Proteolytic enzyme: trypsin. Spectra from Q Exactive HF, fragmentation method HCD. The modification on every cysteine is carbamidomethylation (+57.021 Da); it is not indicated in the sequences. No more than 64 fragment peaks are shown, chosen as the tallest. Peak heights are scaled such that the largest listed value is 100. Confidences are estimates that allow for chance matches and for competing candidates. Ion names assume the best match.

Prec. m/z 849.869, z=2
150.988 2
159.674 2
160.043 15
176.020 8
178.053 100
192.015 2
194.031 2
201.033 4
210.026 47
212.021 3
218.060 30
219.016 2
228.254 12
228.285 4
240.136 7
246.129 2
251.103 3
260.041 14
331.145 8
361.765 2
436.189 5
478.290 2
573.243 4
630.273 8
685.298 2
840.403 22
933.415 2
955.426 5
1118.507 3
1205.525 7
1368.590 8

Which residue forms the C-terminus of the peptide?
That is lysine (K).

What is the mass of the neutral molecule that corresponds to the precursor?
1697.723 Da; that is (m/z − 1.00728) times 2.

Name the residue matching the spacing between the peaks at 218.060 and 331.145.
The two peaks differ by 113.085; this matches leucine or isoleucine (L/I), residue mass 113.084.

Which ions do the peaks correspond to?
436.189  y3
573.243  y4
630.273  y5
840.403  y7
955.426  y8
1118.507  y9
1205.525  y10
1368.590  y11
218.060  b2
331.145  b3

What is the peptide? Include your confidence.
1. GCIYSYDPIGHCEK	0.99

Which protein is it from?
Proteasome subunit beta type-1 (LOC112459506, A0A6J1QCH0, Temnothorax curvispinosus), residues 143 to 156.

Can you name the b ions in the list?
b2 and b3.

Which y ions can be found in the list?
y3, y4, y5, y7, y8, y9, y10 and y11.

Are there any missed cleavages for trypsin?
No.